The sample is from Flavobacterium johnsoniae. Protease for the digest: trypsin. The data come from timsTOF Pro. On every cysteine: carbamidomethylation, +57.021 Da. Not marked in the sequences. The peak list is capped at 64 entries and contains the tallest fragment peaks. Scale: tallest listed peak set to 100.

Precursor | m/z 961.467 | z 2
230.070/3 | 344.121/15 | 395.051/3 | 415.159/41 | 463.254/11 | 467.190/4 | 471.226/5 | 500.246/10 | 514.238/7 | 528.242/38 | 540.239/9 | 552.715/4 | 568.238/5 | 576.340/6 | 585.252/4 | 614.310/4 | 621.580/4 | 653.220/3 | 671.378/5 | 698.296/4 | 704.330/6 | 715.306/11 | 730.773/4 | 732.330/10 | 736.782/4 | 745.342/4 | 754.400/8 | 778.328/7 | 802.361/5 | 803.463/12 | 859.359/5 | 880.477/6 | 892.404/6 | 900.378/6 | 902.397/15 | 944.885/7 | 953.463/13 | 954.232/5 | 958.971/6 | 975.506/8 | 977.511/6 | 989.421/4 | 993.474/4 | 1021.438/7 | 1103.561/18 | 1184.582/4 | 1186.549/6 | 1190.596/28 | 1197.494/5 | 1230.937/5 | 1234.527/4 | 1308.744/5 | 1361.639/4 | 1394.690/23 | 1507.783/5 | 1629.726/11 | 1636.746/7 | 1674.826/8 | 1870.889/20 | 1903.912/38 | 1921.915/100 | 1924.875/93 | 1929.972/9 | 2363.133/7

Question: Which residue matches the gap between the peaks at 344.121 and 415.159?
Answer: For a gap of 71.038, the match is alanine (A), with residue mass 71.037.

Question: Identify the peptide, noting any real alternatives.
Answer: DNNAIGFSGADGNLIQSTK
Estimated confidence: 99%

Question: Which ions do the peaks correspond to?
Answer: parent at 1921.915, b4 at 415.159, b5 at 528.242, y12 at 1190.596, y14 at 1394.690, y11 at 1103.561, b3 at 344.121, y7 at 803.463, y4 at 463.254, b7-NH3 at 715.306, b7 at 732.330, a5 at 500.246, y15++ at 754.400, y17-H2O at 1674.826, y9 at 975.506, y5 at 576.340, b6-NH3 at 568.238, b9-NH3 at 859.359, y15 at 1507.783, b6 at 585.252

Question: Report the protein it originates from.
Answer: Acetylglutamate kinase (argB, A5FEC1), residues 91 to 109.

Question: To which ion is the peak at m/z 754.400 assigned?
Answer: m/z 754.400 is labelled y15++, which refers to the last 15 residues (IGFSGADGNLIQSTK), charge 2+.

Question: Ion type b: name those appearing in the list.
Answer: b3, b4, b5, b6 and b7.